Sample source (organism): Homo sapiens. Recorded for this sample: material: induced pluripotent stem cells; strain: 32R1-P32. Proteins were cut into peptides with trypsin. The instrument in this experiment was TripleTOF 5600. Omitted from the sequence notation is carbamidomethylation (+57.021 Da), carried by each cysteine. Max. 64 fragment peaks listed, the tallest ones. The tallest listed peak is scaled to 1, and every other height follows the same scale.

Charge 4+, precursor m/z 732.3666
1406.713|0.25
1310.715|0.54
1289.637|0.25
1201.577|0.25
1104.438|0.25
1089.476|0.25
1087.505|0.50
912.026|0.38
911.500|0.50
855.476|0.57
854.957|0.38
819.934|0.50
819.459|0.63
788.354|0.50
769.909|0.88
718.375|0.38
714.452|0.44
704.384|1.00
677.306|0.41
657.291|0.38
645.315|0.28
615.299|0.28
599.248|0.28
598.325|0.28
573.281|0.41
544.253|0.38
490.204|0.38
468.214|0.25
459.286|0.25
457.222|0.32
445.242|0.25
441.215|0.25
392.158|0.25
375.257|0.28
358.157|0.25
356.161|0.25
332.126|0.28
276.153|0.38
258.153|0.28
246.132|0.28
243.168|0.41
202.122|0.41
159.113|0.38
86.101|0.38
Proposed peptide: SVLEDMEDSVLAVMPPDIAAEAQALRR
ID confidence: 0.90
Other contenders: none in contention
Elemental formula: C124H208N34O43S2; Source protein: E3 ubiquitin-protein ligase HUWE1 (HUWE1, Q7Z6Z7); Organism: Homo sapiens; Precursor neutral mass: 2925.437 Da; Stretches of unproven order: S1-D5, M6-V10, A12-V13, P16-R27
Fragment annotation: 159.113 [a2] | 358.157 [int(LED)] | 544.253 [b5] | 598.325 [y11-H2O++] | 657.291 [b6-H2O] | 704.384 [y13++] | 769.909 [y14++] | 854.957 [y16++] | 911.500 [y17++] | 1310.715 [y12]